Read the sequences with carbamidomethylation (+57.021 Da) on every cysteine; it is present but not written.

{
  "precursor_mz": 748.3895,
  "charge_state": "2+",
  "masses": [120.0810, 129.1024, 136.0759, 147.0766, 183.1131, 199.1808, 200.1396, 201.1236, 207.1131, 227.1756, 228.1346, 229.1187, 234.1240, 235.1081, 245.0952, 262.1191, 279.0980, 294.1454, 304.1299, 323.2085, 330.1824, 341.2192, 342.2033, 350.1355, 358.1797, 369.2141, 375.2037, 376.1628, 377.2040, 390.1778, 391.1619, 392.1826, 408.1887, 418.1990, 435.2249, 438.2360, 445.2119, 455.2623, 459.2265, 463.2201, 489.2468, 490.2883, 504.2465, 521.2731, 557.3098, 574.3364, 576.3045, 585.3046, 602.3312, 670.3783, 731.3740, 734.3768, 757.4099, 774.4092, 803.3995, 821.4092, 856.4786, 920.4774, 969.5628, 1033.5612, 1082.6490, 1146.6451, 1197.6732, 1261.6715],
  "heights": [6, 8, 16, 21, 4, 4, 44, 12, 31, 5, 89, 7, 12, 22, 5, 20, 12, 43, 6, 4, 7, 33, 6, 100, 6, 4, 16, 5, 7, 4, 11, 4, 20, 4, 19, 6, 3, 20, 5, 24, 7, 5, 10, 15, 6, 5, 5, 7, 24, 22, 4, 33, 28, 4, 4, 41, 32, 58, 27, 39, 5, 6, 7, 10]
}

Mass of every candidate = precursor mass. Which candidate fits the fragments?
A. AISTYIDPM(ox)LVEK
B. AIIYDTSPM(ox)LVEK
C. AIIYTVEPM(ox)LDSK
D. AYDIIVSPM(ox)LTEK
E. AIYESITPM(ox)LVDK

Best fit: D
Count of matched b and y ions: 0 for A, 2 for B, 1 for C, 12 for D and 0 for E.

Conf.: 0.99
Fragment ions: [(350.1355, "b3"), (920.4774, "y8"), (821.4092, "y7"), (1033.5612, "y9"), (734.3768, "y6"), (856.4786, "y8-CH4SO"), (207.1131, "a2"), (757.4099, "y7-CH4SO"), (969.5628, "y9-CH4SO"), (463.2201, "b4"), (670.3783, "y6-CH4SO"), (235.1081, "b2"), (435.2249, "a4"), (136.0759, "imm(Y)"), (1261.6715, "y11"), (129.1024, "y1-H2O"), (1197.6732, "y11-CH4SO"), (377.2040, "y3"), (358.1797, "internal-PM(ox)L"), (342.2033, "internal-DII"), (1146.6451, "y10"), (490.2883, "y4"), (459.2265, "internal-PM(ox)LT"), (576.3045, "b5"), (1082.6490, "y10-CH4SO"), (392.1826, "internal-YDI"), (803.3995, "y7-H2O"), (445.2119, "b4-H2O")]